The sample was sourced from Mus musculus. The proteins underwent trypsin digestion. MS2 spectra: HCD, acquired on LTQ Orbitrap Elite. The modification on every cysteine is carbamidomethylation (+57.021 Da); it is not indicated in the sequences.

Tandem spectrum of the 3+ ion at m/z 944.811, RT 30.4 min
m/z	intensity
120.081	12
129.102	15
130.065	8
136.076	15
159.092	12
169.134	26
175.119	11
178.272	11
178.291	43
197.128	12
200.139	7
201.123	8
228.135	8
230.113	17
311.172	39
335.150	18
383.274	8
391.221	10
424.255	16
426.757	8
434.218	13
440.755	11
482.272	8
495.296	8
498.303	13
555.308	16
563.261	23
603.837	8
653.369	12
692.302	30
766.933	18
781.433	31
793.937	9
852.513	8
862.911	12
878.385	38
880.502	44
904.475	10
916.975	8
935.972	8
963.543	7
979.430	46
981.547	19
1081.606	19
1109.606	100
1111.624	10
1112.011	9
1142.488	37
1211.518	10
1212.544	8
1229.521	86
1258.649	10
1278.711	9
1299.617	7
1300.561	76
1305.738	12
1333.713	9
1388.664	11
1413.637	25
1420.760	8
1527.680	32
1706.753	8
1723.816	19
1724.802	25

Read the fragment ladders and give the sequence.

For precursor m/z 944.811 and charge 3+: neutral mass 2831.411 Da.

Beginning at water plus a proton (19.018), read the y ions from the C-terminus:
y1 175.119: +156.101 = R
y2 335.150: +160.031 = C(+57.02)
y3 434.218: +99.068 = V
y4 563.261: +129.043 = E
y5 692.302: +129.041 = E
y6 878.385: +186.083 = W
y7 979.430: +101.045 = T
y8 1142.488: +163.058 = Y
y9 1229.521: +87.033 = S
y10 1300.561: +71.040 = A
y11 1413.637: +113.076 = L/I
y12 1527.680: +114.043 = N
y14 1723.816: +196.136 = possibly P + V
Difference between MH+ and the last y ion: 1108.60 = unidentified residues

For the b series, read from the N-terminus and start from a proton (1.007):
b(n) 383.274: +382.267 = unidentified residues
b(n) 498.303: +115.029 = D
b(n) 781.433: +283.130 = possibly P + W
b(n) 880.502: +99.069 = V
b(n) 981.547: +101.045 = T
b(n) 1109.606: +128.059 = Q
b(n) 1305.738: +196.132 = possibly P + V

Together the steps give [gap 382.267]D[gap 283.130]VTQ[gap 196.132]NLASYTWEEVCR, with each open stretch written as its mass. L is written for L/I.

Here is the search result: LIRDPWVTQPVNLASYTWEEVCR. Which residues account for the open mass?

- LIR: calculated 382.269, observed 382.267
- PW: calculated 283.132, observed 283.130
- PV: calculated 196.121, observed 196.132
Total: 2831.406 Da calculated, 2831.411 Da from the precursor.

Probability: 99%
Interpreted peaks: 136.076 [immonium Y]; 159.092 [immonium W]; 169.134 [internal PV-CO]; 175.119 [y1]; 197.128 [internal PV]; 200.139 [internal NL-CO]; 201.123 [internal VT]; 228.135 [internal NL]; 230.113 [internal TQ]; 311.172 [internal PVN]; 335.150 [y2]; 383.274 [b3]; 391.221 [b6^2]; 424.255 [internal PVNL]; 434.218 [y3]; 440.755 [b7^2]; 482.272 [b8-H2O^2]; 495.296 [internal PVNLA]; 498.303 [b4]; 555.308 [b9^2]; 563.261 [y4]; 603.837 [b10^2]; 653.369 [b11^2]; 692.302 [y5]; 766.933 [b13^2]; 781.433 [b6]; 793.937 [b14-NH3^2]; 852.513 [a7]; 878.385 [y6]; 880.502 [b7]; 963.543 [b8-H2O]; 979.430 [y7]; 981.547 [b8]; 1109.606 [b9]; 1142.488 [y8]; 1211.518 [y9-H2O]; 1229.521 [y9]; 1300.561 [y10]; 1305.738 [b11]; 1413.637 [y11]; 1527.680 [y12]; 1723.816 [y14]